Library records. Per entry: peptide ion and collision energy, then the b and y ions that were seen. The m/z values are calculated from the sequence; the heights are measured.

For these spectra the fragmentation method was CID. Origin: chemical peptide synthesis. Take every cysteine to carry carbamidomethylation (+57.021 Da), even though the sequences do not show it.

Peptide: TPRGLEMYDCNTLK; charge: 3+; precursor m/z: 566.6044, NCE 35
178.108 <1> [b3++]
181.126 <1> [y3++]
199.108 <2> [b2]
238.147 <1> [y4++]
260.197 <6> [y2]
263.161 <3> [b5++]
327.682 <12> [b6++]
355.209 <18> [b3]
361.245 <7> [y3]
375.676 <21> [y6++]
393.202 <18> [b7++]
412.230 <5> [b4]
457.208 <42> [y7++]
474.734 <43> [b8++]
475.287 <28> [y4]
522.728 <28> [y8++]
525.314 <10> [b5]
532.247 <46> [b9++]
587.249 <3> [y9++]
635.318 <30> [y5]
643.791 <5> [y10++]
654.357 <34> [b6]
669.284 <9> [b11++]
672.302 <3> [y11++]
719.808 <14> [b12++]
750.345 <100> [y6]
750.353 <100> [y12++]
776.350 <17> [b13++]
785.397 <52> [b7]
913.408 <37> [y7]
948.461 <9> [b8]
1044.449 <4> [y8]
1063.488 <2> [b9]
1173.491 <1> [y9]
1438.609 <1> [b12]

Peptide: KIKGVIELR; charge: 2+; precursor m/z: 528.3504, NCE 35
175.119 <8> [y1]
214.155 <1> [b4++]
242.186 <14> [b2]
265.668 <1> [y4++]
288.203 <69> [y2]
315.203 <1> [y5++]
320.231 <1> [b6++]
370.281 <12> [b3]
407.761 <59> [y7++]
417.246 <8> [y3]
427.303 <3> [b4]
441.295 <3> [b8++]
464.303 <25> [y8++]
530.330 <1> [y4]
629.398 <11> [y5]
639.455 <5> [b6]
686.420 <100> [y6]
768.498 <50> [b7]
814.515 <77> [y7]
881.582 <6> [b8]
927.599 <35> [y8]

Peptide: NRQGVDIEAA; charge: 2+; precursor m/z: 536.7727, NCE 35
161.092 <3> [y2]
271.151 <2> [b2]
278.154 <1> [b5++]
290.135 <5> [y3]
335.667 <1> [b6++]
392.209 <5> [b7++]
399.210 <2> [b3]
403.219 <2> [y4]
456.730 <22> [b8++]
479.751 <1> [y9++]
492.249 <100> [b9++]
518.246 <7> [y5]
555.300 <16> [b5]
617.314 <1> [y6]
670.327 <6> [b6]
674.336 <1> [y7]
783.411 <17> [b7]
802.394 <2> [y8]
912.453 <20> [b8]
958.495 <1> [y9]
983.490 <1> [b9]

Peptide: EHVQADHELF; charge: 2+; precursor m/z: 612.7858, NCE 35
166.086 <1> [y1]
267.109 <11> [b2]
279.170 <6> [y2]
283.140 <1> [b5++]
366.172 <11> [y6++]
366.177 <11> [b3]
408.213 <1> [y3]
409.183 <3> [b7++]
430.201 <1> [y7++]
473.704 <37> [b8++]
479.735 <1> [y8++]
494.236 <3> [b4]
530.246 <100> [b9++]
545.272 <6> [y4]
548.265 <8> [y9++]
565.273 <3> [b5]
660.299 <6> [y5]
680.300 <5> [b6]
731.336 <10> [y6]
817.359 <4> [b7]
859.394 <11> [y7]
946.401 <8> [b8]
958.463 <16> [y8]
1059.485 <4> [b9]
1095.522 <1> [y9]

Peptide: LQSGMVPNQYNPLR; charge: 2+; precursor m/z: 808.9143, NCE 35
242.150 <1> [b2]
288.203 <1> [y2]
329.182 <2> [b3]
385.256 <5> [y3]
386.203 <2> [b4]
499.299 <5> [y4]
501.262 <3> [y8++]
517.244 <3> [b5]
550.796 <2> [y9++]
616.312 <18> [b6]
616.316 <18> [y10++]
644.827 <4> [y11++]
662.362 <10> [y5]
688.343 <7> [y12++]
713.365 <7> [b7]
752.372 <5> [y13++]
790.421 <21> [y6]
827.408 <2> [b8]
904.464 <16> [y7]
955.467 <4> [b9]
1001.516 <100> [y8]
1100.585 <11> [y9]
1118.530 <3> [b10]
1231.625 <2> [y10]
1232.573 <5> [b11]
1288.647 <4> [y11]
1329.626 <1> [b12]
1375.679 <9> [y12]
1442.710 <2> [b13]
1503.737 <1> [y13]

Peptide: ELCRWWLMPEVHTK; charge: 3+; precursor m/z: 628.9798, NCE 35
242.648 <1> [y4++]
243.134 <1> [b2]
248.160 <1> [y2]
280.136 <1> [b4++]
307.169 <1> [y5++]
355.695 <29> [y6++]
373.176 <1> [b5++]
385.219 <3> [y3]
403.165 <1> [b3]
421.215 <13> [y7++]
466.216 <7> [b6++]
477.758 <3> [y8++]
484.288 <4> [y4]
522.758 <13> [b7++]
559.266 <1> [b4]
570.797 <2> [y9++]
588.278 <29> [b8++]
613.330 <6> [y5]
663.837 <1> [y10++]
701.326 <1> [b10++]
710.383 <100> [y6]
741.887 <2> [y11++]
745.345 <2> [b5]
750.860 <1> [b11++]
819.389 <4> [b12++]
821.903 <11> [y12++]
841.424 <23> [y7]
869.913 <2> [b13++]
931.424 <5> [b6]
954.508 <9> [y8]
1044.508 <10> [b7]
1140.587 <1> [y9]
1175.549 <6> [b8]
1500.713 <1> [b11]

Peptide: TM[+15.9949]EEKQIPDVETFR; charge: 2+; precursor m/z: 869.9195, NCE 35
249.090 <1> [b2]
322.187 <1> [y2]
378.133 <6> [b3]
423.235 <11> [y3]
432.217 <1> [y7++]
487.237 <1> [b8++]
507.176 <14> [b4]
552.278 <10> [y4]
594.284 <1> [b10++]
616.835 <7> [y10++]
635.271 <8> [b5]
651.346 <82> [y5]
658.806 <1> [b11++]
681.357 <16> [y11++]
709.329 <1> [b12++]
745.878 <14> [y12++]
763.329 <18> [b6]
766.373 <6> [y6]
819.396 <4> [y13++]
863.426 <100> [y7]
876.413 <16> [b7]
973.466 <1> [b8]
976.510 <45> [y8]
1088.493 <32> [b9]
1104.568 <42> [y9]
1187.561 <6> [b10]
1232.663 <18> [y10]
1316.604 <6> [b11]
1361.706 <7> [y11]
1417.651 <1> [b12]
1490.749 <3> [y12]
1564.720 <2> [b13]

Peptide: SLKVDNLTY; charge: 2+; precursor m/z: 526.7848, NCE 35
182.081 <36> [y1]
201.123 <5> [b2]
283.129 <36> [y2]
329.182 <7> [b6++]
329.218 <7> [b3]
385.724 <3> [b7++]
396.213 <7> [y3]
428.287 <5> [b4]
436.248 <52> [b8++]
483.269 <1> [y8++]
510.256 <8> [y4]
543.314 <12> [b5]
625.283 <2> [y5]
657.357 <9> [b6]
724.351 <10> [y6]
770.441 <53> [b7]
852.446 <18> [y7]
871.488 <100> [b8]
965.530 <1> [y8]

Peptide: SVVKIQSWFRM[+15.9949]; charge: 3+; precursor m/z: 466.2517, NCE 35
166.053 <1> [y1]
187.108 <13> [b2]
235.115 <1> [y3++]
286.176 <1> [b3]
322.154 <1> [y2]
328.155 <2> [y4++]
328.211 <2> [b6++]
371.671 <2> [y5++]
371.727 <2> [b7++]
414.271 <1> [b4]
435.700 <1> [y6++]
464.766 <1> [b8++]
469.223 <1> [y3]
492.242 <1> [y7++]
527.355 <1> [b5]
538.300 <1> [b9++]
556.289 <5> [y8++]
605.824 <100> [y9++]
616.351 <1> [b10++]
655.302 <3> [y4]
655.358 <3> [y10++]
655.414 <3> [b6]
742.334 <4> [y5]
742.446 <4> [b7]
928.525 <1> [b8]
983.477 <1> [y7]

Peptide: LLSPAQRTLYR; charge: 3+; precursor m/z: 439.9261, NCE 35
175.119 <1> [y1]
227.175 <13> [b2]
276.661 <1> [y4++]
314.207 <3> [b3]
338.182 <1> [y2]
354.711 <1> [y5++]
411.260 <1> [b4]
418.741 <3> [y6++]
451.266 <1> [y3]
454.259 <1> [y7++]
482.297 <1> [b5]
490.798 <1> [b9++]
502.785 <9> [y8++]
546.301 <100> [y9++]
552.314 <1> [y4]
602.844 <5> [y10++]
610.356 <1> [b6]
708.415 <1> [y5]
766.457 <1> [b7]

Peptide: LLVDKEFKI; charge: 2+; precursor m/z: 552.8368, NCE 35
227.175 <45> [b2]
260.197 <9> [y2]
285.186 <1> [b5++]
326.244 <6> [b3]
332.705 <1> [y5++]
390.219 <2> [y6++]
407.265 <30> [y3]
423.242 <1> [b7++]
439.753 <52> [y7++]
441.271 <10> [b4]
487.289 <36> [b8++]
496.295 <100> [y8++]
536.308 <10> [y4]
569.366 <4> [b5]
664.403 <18> [y5]
698.408 <34> [b6]
779.430 <36> [y6]
845.477 <22> [b7]
878.498 <88> [y7]
973.572 <9> [b8]
991.582 <6> [y8]

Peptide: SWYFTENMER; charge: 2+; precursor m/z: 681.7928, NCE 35
274.119 <51> [b2]
304.162 <9> [y2]
390.171 <1> [y6++]
435.202 <11> [y3]
437.182 <32> [b3]
545.237 <22> [y8++]
549.245 <20> [y4]
584.250 <20> [b4]
638.277 <26> [y9++]
678.288 <2> [y5]
779.335 <48> [y6]
814.341 <8> [b6]
926.404 <79> [y7]
928.384 <6> [b7]
1059.424 <6> [b8]
1089.467 <100> [y8]
1188.467 <6> [b9]